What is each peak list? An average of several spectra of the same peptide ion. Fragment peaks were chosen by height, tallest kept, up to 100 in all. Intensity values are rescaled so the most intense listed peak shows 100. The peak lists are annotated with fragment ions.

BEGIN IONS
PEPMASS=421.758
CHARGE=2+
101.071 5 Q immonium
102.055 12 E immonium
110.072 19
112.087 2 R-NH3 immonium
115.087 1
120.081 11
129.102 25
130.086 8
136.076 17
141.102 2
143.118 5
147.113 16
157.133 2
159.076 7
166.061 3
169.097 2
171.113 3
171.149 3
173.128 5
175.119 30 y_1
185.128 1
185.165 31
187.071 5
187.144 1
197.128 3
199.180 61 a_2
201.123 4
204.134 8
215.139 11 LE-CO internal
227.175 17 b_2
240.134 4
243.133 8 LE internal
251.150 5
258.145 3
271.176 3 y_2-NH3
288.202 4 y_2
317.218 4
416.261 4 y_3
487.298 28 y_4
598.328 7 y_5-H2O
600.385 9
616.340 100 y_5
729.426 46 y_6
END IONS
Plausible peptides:
* ILEAQLR | high, 99%
Formula: C37H67N11O11; Monoisotopic mass: 841.5022 Da; Matched intensity: 62%; Cleavages seen: 6 of 6; Species: Escherichia coli

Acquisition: The sample was taken from Escherichia coli. MS/MS fragmentation: HCD.